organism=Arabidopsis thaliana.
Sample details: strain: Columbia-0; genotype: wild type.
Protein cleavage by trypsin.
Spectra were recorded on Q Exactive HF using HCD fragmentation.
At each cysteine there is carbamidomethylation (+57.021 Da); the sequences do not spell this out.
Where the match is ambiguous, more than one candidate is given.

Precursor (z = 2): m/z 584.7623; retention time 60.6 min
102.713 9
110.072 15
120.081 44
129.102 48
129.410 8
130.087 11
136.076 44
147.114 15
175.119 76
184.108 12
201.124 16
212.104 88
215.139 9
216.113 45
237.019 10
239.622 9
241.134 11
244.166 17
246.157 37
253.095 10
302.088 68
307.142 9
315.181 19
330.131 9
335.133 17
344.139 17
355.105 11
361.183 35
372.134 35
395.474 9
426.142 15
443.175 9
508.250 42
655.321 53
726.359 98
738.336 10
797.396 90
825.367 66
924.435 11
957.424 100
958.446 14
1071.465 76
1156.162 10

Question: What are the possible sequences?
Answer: PNCAAFFADR 0.99

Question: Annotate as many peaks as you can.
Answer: 120.081 Imm-F, 175.119 y1, 184.108 a2, 212.104 b2, 344.139 a3, 355.105 b3-NH3, 361.183 y3, 372.134 b3, 426.142 b4-NH3, 443.175 b4, 508.250 y4, 655.321 y5, 726.359 y6, 797.396 y7, 957.424 y8, 1071.465 y9

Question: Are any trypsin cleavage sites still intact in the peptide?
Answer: None were missed.

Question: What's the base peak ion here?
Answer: Ion y8 is the peak at m/z 957.424: the last 8 residues (CAAFFADR), charge 1+.

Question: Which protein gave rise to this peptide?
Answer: Protein SGT1 homolog B (SGT1B, Q9SUT5), residues 33 to 42.

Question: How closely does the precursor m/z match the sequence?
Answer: Calc. m/z 584.7638, error -2.6 ppm.